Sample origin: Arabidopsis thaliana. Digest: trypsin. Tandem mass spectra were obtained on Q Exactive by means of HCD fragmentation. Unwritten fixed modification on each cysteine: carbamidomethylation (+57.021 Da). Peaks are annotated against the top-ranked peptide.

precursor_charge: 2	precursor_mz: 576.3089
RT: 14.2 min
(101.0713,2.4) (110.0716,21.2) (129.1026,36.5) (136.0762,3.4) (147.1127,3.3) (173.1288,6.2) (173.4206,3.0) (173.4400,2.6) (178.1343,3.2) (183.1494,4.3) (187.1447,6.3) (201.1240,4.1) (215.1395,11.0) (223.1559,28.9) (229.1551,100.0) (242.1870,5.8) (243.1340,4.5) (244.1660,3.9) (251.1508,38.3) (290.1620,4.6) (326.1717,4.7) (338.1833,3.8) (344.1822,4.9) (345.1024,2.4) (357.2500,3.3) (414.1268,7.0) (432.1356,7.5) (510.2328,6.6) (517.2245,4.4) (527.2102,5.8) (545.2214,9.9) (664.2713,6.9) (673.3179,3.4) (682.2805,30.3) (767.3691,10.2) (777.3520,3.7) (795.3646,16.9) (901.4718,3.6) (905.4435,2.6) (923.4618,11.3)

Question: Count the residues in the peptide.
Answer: Its length is 11 residues.

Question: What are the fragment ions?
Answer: y_2 +PI at 229.16, y_3 +K at 357.25, y_9 at 901.47, b_2 +HL at 251.15, b_3 +S at 338.18, b_5 +GD at 510.23, b_7 +GD at 682.28, b_8 +L at 795.36, b_9 +K at 923.46, b_7-H2O at 664.27, b_8-H2O at 777.35, b_9-H2O at 905.44, a_2 at 223.16, a_8 at 767.37, int LS-CO at 173.13, int LS at 201.12, int LK at 242.19, int GDGD at 345.10, imm H at 110.07

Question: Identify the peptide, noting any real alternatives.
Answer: HLSGDGDLKPI (confidence 0.99)

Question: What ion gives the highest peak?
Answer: At m/z 229.1551: y_2, corresponding to the last 2 residues (PI), charge 1+.

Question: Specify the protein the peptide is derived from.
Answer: DNA-directed RNA polymerases IV and V subunit 2 (NRPD2, Q9LK40), residues 429 to 439; number of other genes with the same peptide: 2.